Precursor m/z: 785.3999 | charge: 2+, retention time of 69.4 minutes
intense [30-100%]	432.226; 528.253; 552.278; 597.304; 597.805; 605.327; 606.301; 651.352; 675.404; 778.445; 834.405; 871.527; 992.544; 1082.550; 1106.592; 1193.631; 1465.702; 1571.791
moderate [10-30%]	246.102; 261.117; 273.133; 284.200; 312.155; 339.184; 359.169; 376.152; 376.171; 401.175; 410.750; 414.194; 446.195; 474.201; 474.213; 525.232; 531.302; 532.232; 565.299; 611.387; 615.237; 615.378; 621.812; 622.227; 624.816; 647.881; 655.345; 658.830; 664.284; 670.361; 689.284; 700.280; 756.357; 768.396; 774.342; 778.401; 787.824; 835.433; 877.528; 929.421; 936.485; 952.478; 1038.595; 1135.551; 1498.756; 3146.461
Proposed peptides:
#1 AFSASNDVYQNIIK	very high, 99%
Modifications: none
Molecular formula: C70H108N18O23
Calculated monoisotopic mass: 1568.7835 Da
Precursor error: +1.1 ppm
Bonds covered: 7 of 13
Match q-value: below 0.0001
Protein's organism: Schizosaccharomyces pombe
Precursor neutral mass: 1568.785 Da
Order taken from the database: F2-A4, Q10-K14
Ions assigned:
ion	m/z
y6	778.45
y10	1193.63
y8	992.54
y10^2	597.30
y9	1106.59
y5	615.38
y13	1498.76
b4-18	359.17
b8-18	774.34
y7	877.53
b5-18	446.20

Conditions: The sample derives from Schizosaccharomyces pombe 927. Recorded for this sample: material: mitochondria; extract: anti-cMyc immunoprecipitate. Proteolysis was carried out with trypsin. Mass spectrometer: timsTOF Pro.